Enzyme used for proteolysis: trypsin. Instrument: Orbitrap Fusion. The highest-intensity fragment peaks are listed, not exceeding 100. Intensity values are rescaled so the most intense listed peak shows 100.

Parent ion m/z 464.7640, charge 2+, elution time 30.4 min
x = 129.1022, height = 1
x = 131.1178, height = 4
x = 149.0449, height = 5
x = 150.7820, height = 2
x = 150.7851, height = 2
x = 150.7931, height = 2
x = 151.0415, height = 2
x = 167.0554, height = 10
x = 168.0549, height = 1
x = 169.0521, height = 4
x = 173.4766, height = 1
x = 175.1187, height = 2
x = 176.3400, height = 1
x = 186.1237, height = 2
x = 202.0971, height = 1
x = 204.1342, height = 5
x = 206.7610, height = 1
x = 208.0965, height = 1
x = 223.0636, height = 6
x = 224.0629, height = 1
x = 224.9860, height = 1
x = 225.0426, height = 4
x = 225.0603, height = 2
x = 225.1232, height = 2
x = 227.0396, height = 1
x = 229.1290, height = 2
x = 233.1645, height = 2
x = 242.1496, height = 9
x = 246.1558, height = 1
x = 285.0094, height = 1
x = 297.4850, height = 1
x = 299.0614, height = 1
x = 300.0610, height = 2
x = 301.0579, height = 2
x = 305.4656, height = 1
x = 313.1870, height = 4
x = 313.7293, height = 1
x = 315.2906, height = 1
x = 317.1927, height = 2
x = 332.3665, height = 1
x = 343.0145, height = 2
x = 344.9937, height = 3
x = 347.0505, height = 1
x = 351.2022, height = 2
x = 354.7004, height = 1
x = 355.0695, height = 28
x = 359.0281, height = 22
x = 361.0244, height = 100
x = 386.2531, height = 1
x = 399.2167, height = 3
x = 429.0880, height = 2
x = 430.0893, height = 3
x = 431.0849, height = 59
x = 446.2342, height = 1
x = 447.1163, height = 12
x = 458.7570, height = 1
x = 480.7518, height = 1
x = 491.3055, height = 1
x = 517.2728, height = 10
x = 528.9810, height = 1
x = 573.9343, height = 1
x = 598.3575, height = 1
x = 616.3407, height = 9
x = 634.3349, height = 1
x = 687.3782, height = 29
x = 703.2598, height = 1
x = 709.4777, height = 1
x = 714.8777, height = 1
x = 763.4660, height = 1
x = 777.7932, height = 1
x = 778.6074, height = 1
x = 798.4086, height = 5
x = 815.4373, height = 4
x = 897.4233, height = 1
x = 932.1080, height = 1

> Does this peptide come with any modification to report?
No, none to report.

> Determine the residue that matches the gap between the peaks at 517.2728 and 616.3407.
The gap amounts to 99.0679; the matching residue is valine (V) at residue mass 99.0684.

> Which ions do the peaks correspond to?
y1 at 175.1187, y2 at 246.1558, y3 at 317.1927, y4 at 446.2342, y5 at 517.2728, y6 at 616.3407, y7 at 687.3782, y8 at 815.4373, b2 at 242.1496, b3 at 313.1870, y2-NH3 at 229.1290, y8-NH3 at 798.4086, y8-H2O^2 at 399.2167, b2-NH3 at 225.1232

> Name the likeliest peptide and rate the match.
IQAVAEAAR, probability 0.99